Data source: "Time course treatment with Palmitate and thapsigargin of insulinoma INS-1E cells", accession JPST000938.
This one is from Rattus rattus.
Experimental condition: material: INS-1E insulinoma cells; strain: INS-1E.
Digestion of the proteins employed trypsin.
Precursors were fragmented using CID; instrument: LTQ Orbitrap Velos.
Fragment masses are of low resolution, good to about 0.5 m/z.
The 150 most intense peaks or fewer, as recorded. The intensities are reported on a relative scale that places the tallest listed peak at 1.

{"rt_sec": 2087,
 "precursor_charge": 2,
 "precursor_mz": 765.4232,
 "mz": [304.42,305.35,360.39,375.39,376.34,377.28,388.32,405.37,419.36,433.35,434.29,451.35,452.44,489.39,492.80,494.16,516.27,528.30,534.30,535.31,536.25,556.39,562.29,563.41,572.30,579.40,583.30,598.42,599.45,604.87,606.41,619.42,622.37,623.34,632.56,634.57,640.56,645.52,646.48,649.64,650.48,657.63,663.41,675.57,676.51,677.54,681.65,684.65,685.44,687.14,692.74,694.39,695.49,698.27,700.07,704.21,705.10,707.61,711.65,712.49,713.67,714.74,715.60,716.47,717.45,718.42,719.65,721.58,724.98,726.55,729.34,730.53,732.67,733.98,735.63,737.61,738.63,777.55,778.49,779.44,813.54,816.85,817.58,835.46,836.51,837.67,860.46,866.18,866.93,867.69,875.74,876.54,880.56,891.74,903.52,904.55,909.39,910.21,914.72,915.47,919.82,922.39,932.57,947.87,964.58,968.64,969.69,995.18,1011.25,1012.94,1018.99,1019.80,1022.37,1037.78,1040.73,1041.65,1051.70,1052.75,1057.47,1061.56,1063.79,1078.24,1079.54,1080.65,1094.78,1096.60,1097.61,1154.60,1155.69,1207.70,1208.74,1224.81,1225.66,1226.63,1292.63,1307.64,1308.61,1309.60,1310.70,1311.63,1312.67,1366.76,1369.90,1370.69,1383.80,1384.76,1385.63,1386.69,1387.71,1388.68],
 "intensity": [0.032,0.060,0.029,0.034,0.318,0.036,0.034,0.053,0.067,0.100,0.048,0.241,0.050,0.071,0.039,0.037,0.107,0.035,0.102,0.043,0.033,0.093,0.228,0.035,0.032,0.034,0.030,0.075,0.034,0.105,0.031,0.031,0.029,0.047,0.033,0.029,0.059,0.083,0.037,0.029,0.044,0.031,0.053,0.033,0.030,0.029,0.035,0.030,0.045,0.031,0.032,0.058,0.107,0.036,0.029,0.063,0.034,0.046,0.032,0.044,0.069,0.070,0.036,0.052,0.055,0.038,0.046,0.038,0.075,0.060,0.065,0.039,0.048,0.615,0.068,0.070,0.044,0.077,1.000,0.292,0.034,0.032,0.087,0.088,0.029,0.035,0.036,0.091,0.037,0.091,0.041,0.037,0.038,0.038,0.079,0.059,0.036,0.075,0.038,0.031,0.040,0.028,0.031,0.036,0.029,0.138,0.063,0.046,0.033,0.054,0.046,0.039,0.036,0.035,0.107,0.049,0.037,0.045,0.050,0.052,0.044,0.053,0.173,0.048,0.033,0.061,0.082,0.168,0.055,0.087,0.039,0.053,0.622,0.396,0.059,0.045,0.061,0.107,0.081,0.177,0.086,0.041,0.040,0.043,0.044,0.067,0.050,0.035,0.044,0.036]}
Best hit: [+304.2054]-AGETDGPFK[+304.2054] 0.99
Mods: an iTRAQ 8-plex tag on the N-terminus and an iTRAQ 8-plex tag on K9
Calculated monoisotopic mass: 1528.8347 Da
Intensity explained: 35%
Bond coverage: 8 of 8
From protein: Mannose-P-dolichol utilization defect 1 protein (Mpdu1, A6HFS6)
Protein positions: 2-10
Precursor neutral mass: 1528.832 Da
Stretches of unproven order: none
Peak identities:
* 376.34 = b(1)
* 377.28 = b(1)+i
* 405.37 = a(2)
* 433.35 = b(2)
* 451.35 = y(1)
* 452.44 = y(1)+i
* 534.30 = a(3)
* 562.29 = b(3)
* 563.41 = b(3)+i
* 598.42 = y(2)
* 599.45 = y(2)+i
* 645.52 = b(4)-H2O
* 646.48 = b(4)-H2O+i
* 663.41 = b(4)
* 695.49 = y(3)
* 778.49 = b(5)
* 779.44 = b(5)+i
* 817.58 = b(6)-H2O
* 835.46 = b(6)
* 836.51 = b(6)+i
* 867.69 = y(5)
* 932.57 = b(7)
* 968.64 = y(6)
* 969.69 = y(6)+i
* 1061.56 = b(8)-H2O
* 1079.54 = b(8)
* 1097.61 = y(7)
* 1154.60 = y(8)
* 1155.69 = y(8)+i